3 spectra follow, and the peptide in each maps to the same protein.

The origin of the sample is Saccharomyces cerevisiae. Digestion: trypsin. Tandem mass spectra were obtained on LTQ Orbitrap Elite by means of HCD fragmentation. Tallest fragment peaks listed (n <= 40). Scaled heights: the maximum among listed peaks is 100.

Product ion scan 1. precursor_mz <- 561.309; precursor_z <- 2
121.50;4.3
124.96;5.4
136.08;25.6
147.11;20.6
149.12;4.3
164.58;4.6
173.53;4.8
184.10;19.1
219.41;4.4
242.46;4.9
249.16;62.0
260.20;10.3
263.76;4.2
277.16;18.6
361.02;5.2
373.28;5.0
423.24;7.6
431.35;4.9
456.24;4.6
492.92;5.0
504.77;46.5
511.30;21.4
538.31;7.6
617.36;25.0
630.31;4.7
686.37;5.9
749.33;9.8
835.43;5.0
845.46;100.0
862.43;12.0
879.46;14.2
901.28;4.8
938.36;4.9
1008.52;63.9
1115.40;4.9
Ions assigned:
136.08  imm(Y)
147.11  y1+
249.16  a2+
260.20  y2+
277.16  b2+
373.28  y3+
423.24  y6++
504.77  y7++
617.36  y5+
749.33  b5+
845.46  y6+
862.43  b6+
1008.52  y7+
What it could be:
1. LYK[Succinyl]DEIIK	0.99

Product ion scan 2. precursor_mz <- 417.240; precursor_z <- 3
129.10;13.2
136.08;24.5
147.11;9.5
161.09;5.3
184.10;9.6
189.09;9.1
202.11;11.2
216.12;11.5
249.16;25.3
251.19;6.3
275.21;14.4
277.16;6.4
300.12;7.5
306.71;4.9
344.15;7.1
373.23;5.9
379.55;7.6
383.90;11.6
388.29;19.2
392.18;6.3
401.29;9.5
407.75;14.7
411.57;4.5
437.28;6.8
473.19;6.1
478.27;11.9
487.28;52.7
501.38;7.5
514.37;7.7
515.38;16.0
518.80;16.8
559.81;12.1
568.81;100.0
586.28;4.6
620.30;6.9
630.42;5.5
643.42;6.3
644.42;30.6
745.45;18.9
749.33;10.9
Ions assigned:
129.10  y1-H2O+
136.08  imm(Y)
147.11  y1+
249.16  a2+
251.19  y4++
275.21  y2+
277.16  b2+
306.71  y5-H2O++
344.15  K[Succinyl]D internal
379.55  y8+++
388.29  y3+
392.18  YK[Succinyl] internal
411.57  parent-NH3+++
478.27  y7-H2O++
487.28  y7++
501.38  y4+
559.81  y8-H2O++
568.81  y8++
586.28  K[Succinyl]DEI internal
620.30  b4+
630.42  y5+
745.45  y6+
749.33  b5+
What it could be:
1. LYK[Succinyl]DEIIKK	0.99

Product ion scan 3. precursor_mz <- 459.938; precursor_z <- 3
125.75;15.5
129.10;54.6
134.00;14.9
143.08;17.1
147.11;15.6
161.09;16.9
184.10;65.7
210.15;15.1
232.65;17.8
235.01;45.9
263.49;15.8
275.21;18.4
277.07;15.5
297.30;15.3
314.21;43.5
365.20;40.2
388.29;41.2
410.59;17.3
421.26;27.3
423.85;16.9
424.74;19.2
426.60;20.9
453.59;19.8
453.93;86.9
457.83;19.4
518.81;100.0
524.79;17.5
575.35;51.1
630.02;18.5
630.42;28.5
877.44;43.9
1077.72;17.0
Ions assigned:
129.10  y1-H2O+
147.11  y1+
275.21  y2+
314.21  a2+
388.29  y3+
453.93  parent-H2O+++
518.81  y8++
575.35  y9++
630.42  y5+
877.44  b6+
What it could be:
1. K[Succinyl]LYKDEIIKK	0.98

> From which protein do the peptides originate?
Dihydrolipoyllysine-residue succinyltransferase component of 2-oxoglutarate dehydrogenase complex, mitochondrial (KGD2, P19262).

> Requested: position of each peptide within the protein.
KLYKDEIIKK (277-286), LYKDEIIK (278-285), LYKDEIIKK (278-286).

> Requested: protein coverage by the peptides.
The protein has 463 residues and they cover 10 of them (2%).